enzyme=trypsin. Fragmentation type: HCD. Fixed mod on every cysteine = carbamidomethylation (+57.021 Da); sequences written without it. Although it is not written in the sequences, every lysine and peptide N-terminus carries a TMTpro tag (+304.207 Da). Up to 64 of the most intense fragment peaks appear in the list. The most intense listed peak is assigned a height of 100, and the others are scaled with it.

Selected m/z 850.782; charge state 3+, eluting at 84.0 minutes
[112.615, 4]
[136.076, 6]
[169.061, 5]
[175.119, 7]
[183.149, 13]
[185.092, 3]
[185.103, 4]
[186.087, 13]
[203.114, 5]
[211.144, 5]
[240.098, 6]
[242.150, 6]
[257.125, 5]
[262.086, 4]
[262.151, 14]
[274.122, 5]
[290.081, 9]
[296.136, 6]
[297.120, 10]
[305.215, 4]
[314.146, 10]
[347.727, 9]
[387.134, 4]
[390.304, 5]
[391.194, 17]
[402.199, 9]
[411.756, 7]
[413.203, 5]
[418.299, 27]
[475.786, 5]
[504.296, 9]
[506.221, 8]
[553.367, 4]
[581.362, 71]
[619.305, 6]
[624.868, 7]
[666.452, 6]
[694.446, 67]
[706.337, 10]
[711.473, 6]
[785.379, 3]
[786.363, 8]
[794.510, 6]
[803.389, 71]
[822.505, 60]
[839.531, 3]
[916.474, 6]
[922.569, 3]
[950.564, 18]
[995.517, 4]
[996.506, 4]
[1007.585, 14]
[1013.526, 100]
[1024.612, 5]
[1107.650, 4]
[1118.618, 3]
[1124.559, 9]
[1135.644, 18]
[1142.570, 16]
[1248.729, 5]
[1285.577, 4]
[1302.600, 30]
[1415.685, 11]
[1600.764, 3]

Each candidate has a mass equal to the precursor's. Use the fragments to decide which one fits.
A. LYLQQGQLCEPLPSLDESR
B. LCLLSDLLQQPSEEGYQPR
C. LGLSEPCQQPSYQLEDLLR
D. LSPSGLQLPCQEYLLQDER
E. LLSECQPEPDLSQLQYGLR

A, peptide LYLQQGQLCEPLPSLDESR. Matching the b and y ions to the spectrum gives 22 for A, 2 for B, 2 for C, 3 for D and 2 for E.

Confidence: 99%
Ion assignments: {"136.076": "Imm-Y", "175.119": "y1", "183.149": "int. PL-CO", "185.092": "int. PS", "186.087": "int. QG", "211.144": "int. PL", "242.150": "int. LQ", "257.125": "int. QQ", "262.086": "int. CE-CO", "262.151": "y2", "274.122": "int. LC", "290.081": "int. CE", "305.215": "cleaved tag", "314.146": "int. QQG", "387.134": "int. CEP", "390.304": "a1", "391.194": "y3", "402.199": "y7 2+", "413.203": "int. PSLD", "418.299": "b1", "506.221": "y4", "553.367": "a2", "581.362": "b2", "619.305": "y5", "666.452": "a3", "694.446": "b3", "706.337": "y6", "785.379": "y7-H2O", "786.363": "y7-NH3", "794.510": "a4", "803.389": "y7", "822.505": "b4", "916.474": "y8", "922.569": "a5", "950.564": "b5", "995.517": "y9-H2O", "996.506": "y9-NH3", "1007.585": "b6", "1013.526": "y9", "1107.650": "a7", "1118.618": "b7-NH3", "1124.559": "y10-H2O", "1135.644": "b7", "1142.570": "y10", "1248.729": "b8", "1285.577": "y11-NH3", "1302.600": "y11", "1415.685": "y12", "1600.764": "y14"}